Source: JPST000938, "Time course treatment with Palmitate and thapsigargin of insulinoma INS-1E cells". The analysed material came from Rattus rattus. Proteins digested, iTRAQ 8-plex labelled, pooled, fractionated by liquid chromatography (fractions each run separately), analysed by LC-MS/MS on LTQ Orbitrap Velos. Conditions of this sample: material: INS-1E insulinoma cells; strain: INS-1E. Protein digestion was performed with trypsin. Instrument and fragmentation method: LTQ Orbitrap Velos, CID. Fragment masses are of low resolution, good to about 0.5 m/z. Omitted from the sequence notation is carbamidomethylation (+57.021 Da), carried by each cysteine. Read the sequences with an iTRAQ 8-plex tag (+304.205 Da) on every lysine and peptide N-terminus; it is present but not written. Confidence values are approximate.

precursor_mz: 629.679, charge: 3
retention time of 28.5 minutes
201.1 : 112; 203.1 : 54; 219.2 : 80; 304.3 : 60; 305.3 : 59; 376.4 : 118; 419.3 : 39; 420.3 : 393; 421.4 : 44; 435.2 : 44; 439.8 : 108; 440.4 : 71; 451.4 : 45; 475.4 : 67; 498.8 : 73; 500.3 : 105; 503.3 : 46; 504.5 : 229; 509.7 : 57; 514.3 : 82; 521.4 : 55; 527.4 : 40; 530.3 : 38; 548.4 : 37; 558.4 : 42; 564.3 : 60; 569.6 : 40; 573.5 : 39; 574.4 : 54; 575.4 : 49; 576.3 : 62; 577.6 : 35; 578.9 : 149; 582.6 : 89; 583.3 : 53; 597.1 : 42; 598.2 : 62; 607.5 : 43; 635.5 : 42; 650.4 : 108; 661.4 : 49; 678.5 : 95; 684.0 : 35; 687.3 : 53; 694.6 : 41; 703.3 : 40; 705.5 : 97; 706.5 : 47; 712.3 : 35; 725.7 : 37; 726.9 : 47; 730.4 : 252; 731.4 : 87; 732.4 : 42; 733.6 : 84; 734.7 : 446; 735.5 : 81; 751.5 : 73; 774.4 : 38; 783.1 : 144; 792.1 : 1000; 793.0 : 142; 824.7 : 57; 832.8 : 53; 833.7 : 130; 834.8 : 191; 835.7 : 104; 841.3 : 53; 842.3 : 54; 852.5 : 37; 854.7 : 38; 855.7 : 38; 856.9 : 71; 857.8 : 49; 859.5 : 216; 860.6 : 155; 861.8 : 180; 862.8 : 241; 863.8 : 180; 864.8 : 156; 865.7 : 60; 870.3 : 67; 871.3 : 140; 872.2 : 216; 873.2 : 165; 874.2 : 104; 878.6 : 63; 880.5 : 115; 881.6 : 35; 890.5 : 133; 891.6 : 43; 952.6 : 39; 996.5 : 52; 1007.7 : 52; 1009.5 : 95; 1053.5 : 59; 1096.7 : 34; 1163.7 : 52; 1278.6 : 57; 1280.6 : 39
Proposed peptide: N(deam)TETEESLAKR
Probability correct: 98%
Lower-ranked matches: none found
Modifications: deamidation on N1 | Intensity explained: 23% | Bond coverage: 9 of 10 | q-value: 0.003 | Protein: Guanylate kinase (Guk1, A6HEY0) | Position in protein: 159-169 | Precursor neutral mass: 1886.015 Da
Fragment annotation: 376.4 (b4^2+), 420.3 (b1), 421.4 (b1 13C), 439.8 (y5^2+), 503.3 (b2-18), 504.5 (y6^2+), 521.4 (b2), 607.5 (y2), 650.4 (b3), 678.5 (y3), 684.0 (y9^2+), 734.7 (y10^2+), 751.5 (b4), 878.6 (y5), 880.5 (b5), 881.6 (b5 13C), 1007.7 (y6), 1009.5 (b6), 1096.7 (b7), 1280.6 (b9)